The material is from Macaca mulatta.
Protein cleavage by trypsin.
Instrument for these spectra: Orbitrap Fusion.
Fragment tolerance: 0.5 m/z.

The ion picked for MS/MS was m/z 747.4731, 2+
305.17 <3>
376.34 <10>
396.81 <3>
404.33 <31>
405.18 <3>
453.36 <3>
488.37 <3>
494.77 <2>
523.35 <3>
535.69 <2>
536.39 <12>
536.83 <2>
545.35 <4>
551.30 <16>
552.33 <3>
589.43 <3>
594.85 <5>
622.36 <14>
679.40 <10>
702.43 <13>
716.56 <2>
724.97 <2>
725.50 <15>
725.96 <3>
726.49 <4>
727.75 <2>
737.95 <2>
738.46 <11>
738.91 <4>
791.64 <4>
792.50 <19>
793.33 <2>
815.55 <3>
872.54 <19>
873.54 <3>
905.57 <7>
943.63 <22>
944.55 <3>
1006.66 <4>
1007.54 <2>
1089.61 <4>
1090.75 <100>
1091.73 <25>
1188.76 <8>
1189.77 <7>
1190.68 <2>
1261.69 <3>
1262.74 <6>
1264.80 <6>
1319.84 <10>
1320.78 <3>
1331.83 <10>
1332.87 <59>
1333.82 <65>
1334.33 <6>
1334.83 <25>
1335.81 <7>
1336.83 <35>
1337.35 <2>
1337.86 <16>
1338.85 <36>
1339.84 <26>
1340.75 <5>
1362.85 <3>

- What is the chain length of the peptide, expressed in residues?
  Peptide length = 11 residues.

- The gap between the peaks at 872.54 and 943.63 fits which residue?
  The residue matching the gap of 71.09 is alanine (A), residue mass 71.04.

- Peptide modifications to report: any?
  Yes, as follows: a TMTpro tag on the N-terminus.

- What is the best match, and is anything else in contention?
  {"[+304.2071]-VFAGILTTVLR": "99%"}

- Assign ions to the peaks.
  - 376.34: a1
- 404.33: b1
- 405.18: b1+i
- 488.37: y4
- 523.35: a2
- 551.30: b2
- 552.33: b2+i
- 589.43: y5
- 622.36: b3
- 679.40: b4
- 702.43: y6
- 738.46: precursor-18^2
- 792.50: b5
- 793.33: b5+i
- 815.55: y7
- 872.54: y8
- 873.54: y8+i
- 905.57: b6
- 943.63: y9
- 944.55: y9+i
- 1006.66: b7
- 1007.54: b7+i
- 1089.61: b8-18
- 1090.75: y10
- 1091.73: y10+i
- 1188.76: b9-18
- 1189.77: b9-18+i
- 1319.84: b10
- 1320.78: b10+i

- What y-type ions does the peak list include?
  y4, y5, y6, y7, y8, y9 and y10.